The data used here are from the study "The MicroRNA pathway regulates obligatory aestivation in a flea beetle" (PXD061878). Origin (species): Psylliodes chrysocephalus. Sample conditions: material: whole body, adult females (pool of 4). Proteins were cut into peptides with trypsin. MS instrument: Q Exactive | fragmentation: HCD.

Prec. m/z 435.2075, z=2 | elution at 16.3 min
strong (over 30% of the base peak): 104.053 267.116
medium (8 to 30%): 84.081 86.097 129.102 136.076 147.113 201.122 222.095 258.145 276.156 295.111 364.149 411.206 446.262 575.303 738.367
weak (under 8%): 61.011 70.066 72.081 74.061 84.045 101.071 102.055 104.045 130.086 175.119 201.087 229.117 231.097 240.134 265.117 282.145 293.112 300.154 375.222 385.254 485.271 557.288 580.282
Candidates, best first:
1. MYEAVEK: almost certain, 99%
Elemental formula: C38H60N8O13S
Calculated mass: 868.4001 Da
Mass error: +0.5 ppm
Backbone bonds with an ion: 6 of 6
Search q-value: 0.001
Source protein: Uncharacterized protein (PSYICH_LOCUS2493, A0A9P0CHA6)
Residues: 213-219
Fragment assignments:
| m/z | ion |
|---|---|
| 147.113 | y_1 |
| 276.156 | y_2 |
| 375.222 | y_3 |
| 446.262 | y_4 |
| 575.303 | y_5 |
| 738.367 | y_6 |
| 295.111 | b_2 |
| 129.102 | y_1-H2O |
| 130.086 | y_1-NH3 |
| 258.145 | y_2-H2O |
| 557.288 | y_5-H2O |
| 267.116 | a_2 |
| 201.087 | int EA |
| 201.122 | int VE-CO |
| 229.117 | int VE |
| 265.117 | int YE-CO |
| 282.145 | int EAV-H2O |
| 293.112 | int YE |
| 300.154 | int EAV |
| 364.149 | int YEA |
| 72.081 | V immonium |
| 84.045 | E-H2O immonium |
| 84.081 | K-NH3 immonium |
| 102.055 | E immonium |
| 104.053 | M immonium |
| 136.076 | Y immonium |